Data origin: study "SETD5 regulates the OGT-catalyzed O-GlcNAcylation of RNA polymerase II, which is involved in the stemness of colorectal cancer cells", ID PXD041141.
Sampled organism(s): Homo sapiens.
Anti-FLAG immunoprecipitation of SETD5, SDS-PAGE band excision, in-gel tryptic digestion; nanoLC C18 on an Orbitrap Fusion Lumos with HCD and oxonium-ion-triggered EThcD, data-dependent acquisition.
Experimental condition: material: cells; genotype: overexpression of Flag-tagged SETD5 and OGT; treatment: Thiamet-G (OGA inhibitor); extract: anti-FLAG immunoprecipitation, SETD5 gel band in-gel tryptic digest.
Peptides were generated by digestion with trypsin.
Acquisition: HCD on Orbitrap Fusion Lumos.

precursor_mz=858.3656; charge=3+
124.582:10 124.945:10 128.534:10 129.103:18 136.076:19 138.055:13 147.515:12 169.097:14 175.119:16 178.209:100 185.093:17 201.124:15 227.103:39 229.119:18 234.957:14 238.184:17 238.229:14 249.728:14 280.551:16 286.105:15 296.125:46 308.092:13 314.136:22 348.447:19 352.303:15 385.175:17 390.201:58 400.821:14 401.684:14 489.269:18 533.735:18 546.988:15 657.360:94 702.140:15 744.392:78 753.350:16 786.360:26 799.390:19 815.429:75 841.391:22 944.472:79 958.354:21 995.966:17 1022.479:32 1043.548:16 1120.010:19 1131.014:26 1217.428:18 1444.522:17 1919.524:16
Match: DTSYSDM[Oxidation]AAGSDPESVEASPAVNEK
Assignment confidence: probable
PTMs: oxidation on M7 | Calculated mass: 2572.0759 Da | Matched intensity: 47% | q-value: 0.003 | Organism: Homo sapiens | Precursor neutral mass: 2572.075 Da | Order not shown by the fragments: D1-A9, G10-D12, P13-S15, P20-A21, N23-K25
Fragment assignments: 390.201 (y3), 489.269 (y4), 657.360 (y6), 744.392 (y7), 815.429 (y8), 944.472 (y9), 1043.548 (y10), 958.354 (b9), 1217.428 (b12), 129.103 (y1-H2O), 286.105 (b3-H2O), 296.125 (int(PES-H2O)), 314.136 (int(PES)), 385.175 (int(EASP)), 136.076 (Imm-Y)